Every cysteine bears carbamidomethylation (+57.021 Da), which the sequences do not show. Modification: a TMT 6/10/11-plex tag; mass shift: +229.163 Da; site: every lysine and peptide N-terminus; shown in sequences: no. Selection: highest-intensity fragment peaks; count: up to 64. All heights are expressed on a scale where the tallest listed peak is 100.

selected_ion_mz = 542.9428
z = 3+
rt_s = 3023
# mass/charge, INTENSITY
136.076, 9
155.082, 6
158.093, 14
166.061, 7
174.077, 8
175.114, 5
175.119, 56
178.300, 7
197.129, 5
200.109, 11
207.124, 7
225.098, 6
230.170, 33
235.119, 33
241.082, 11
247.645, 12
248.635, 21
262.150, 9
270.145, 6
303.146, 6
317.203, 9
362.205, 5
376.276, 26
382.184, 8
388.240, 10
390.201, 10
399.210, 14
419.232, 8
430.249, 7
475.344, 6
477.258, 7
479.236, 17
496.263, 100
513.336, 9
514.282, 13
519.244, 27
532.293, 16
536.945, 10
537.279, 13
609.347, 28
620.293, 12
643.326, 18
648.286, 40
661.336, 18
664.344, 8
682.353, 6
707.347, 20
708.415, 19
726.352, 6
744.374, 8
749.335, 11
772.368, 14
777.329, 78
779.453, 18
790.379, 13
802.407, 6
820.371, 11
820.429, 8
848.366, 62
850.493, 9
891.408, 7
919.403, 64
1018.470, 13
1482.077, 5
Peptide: CEEEAAVLPHSR - confident, 99%
Calculated mass: 1625.8034 Da | Mass error: +1.9 ppm | Residues the ladder does not order: none
Peaks accounted for:
- y1-NH3+, 158.093
- y1+, 175.119
- y3++, 200.109
- internal PH-CO, 207.124
- internal HS, 225.098
- tag ion, 230.170
- internal PH, 235.119
- y4++, 248.635
- y2+, 262.150
- a1+, 362.205
- y3-NH3+, 382.184
- b1+, 390.201
- y3+, 399.210
- y4-NH3+, 479.236
- y4+, 496.263
- b2+, 519.244
- y5+, 609.347
- a3+, 620.293
- b3+, 648.286
- y6+, 708.415
- a4+, 749.335
- b4+, 777.329
- y7+, 779.453
- a5+, 820.371
- b5+, 848.366
- y8+, 850.493
- a6+, 891.408
- b6+, 919.403
- b7+, 1018.470

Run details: Sampled organism(s): Mus musculus. Conditions of this sample: material: spinal cord, Triton X-100 insoluble fraction; extract: 0.5% Triton X-100 insoluble fraction. Protease: trypsin. Measured on Orbitrap Fusion Lumos.